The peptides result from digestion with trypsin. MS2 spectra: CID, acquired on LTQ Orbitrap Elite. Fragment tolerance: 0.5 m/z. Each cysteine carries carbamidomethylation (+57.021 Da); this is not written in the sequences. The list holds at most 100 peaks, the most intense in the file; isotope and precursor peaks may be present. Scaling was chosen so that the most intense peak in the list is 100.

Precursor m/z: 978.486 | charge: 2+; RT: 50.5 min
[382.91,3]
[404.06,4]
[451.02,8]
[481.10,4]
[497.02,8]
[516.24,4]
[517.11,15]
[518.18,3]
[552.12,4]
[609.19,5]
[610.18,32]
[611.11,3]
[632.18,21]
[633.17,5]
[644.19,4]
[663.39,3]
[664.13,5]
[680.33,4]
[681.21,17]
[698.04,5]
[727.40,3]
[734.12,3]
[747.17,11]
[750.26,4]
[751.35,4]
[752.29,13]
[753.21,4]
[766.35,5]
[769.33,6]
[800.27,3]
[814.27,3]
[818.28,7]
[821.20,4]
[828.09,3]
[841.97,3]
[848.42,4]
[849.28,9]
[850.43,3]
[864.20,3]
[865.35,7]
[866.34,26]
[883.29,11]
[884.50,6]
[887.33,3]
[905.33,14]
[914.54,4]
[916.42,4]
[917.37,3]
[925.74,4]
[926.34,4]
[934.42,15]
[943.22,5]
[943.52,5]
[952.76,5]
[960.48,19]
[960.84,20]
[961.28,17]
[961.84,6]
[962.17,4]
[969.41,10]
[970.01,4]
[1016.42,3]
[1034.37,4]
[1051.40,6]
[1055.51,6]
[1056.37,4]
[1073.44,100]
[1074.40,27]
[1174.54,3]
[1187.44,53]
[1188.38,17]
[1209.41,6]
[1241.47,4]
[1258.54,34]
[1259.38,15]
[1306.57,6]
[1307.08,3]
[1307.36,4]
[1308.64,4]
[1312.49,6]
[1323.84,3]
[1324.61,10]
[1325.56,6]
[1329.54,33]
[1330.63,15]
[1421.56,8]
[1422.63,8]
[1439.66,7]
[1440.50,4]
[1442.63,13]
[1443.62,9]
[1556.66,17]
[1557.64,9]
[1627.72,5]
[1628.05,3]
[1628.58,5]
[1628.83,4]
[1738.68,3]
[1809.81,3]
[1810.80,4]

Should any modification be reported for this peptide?
The answer is no.

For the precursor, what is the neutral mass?
The expression (m/z − 1.00728) × 2 evaluates to 1954.957 Da.

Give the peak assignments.
497.02 is b5-NH3; 517.11 is y5; 518.18 is y5 isotope; 609.19 is b6-H2O; 610.18 is b6-NH3; 611.11 is b6-NH3 isotope; 632.18 is y6; 633.17 is y6 isotope; 680.33 is b7-H2O; 681.21 is b7-NH3; 747.17 is y7; 751.35 is b8-H2O; 752.29 is b8-NH3; 753.21 is b8-NH3 isotope; 769.33 is b8; 814.27 is y17++; 848.42 is y8; 865.35 is b9-H2O; 866.34 is b9-NH3; 883.29 is b9; 887.33 is y9-H2O; 905.33 is y9; 969.41 is precursor-H2O++; 1034.37 is b11-NH3; 1051.40 is b11; 1055.51 is y11-H2O; 1073.44 is y11; 1074.40 is y11 isotope; 1187.44 is y12; 1188.38 is y12 isotope; 1241.47 is y13-NH3; 1258.54 is y13; 1259.38 is y13 isotope; 1306.57 is b14-H2O; 1312.49 is y14-NH3; 1324.61 is b14; 1325.56 is b14 isotope; 1329.54 is y14; 1330.63 is y14 isotope; 1421.56 is b15-H2O; 1422.63 is b15-NH3; 1439.66 is b15; 1440.50 is b15 isotope; 1442.63 is y15; 1443.62 is y15 isotope; 1556.66 is y16; 1557.64 is y16 isotope; 1627.72 is y17; 1738.68 is b18; 1810.80 is y19-NH3

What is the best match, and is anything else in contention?
QTVANLAANPAGTDDGELAK
Assignment confidence: highly likely

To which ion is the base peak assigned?
Identity of m/z 1073.44: y11 - the last 11 residues (PAGTDDGELAK), charge 1+.